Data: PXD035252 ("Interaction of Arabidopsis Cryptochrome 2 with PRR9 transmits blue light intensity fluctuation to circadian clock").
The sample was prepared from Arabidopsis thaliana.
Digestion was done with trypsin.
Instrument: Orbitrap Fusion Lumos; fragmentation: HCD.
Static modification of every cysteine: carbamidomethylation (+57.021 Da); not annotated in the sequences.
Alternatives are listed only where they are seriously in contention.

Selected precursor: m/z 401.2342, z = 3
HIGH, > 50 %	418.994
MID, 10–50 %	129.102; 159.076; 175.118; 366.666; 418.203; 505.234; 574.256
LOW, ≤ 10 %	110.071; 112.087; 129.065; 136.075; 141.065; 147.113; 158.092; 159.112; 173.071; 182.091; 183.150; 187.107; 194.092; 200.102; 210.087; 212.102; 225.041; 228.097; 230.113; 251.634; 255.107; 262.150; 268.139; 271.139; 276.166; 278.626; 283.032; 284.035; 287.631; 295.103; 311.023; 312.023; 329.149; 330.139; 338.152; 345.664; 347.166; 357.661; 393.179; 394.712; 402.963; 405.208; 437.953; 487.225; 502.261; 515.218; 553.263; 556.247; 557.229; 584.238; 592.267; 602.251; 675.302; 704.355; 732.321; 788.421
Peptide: KVSVGTKPETR
How sure: 90%
Intensity explained: 11%; Bond coverage: 5 of 10; Observed mass: 1200.681 Da; Order taken from the database: K1-V4, G5-K7
Fragment matches: 112.087 -> R-NH3 immonium, 158.092 -> y1-NH3, 175.118 -> y1, 251.634 -> y4++, 276.166 -> y2, 394.712 -> y7++, 405.208 -> y3, 502.261 -> y4, 788.421 -> y7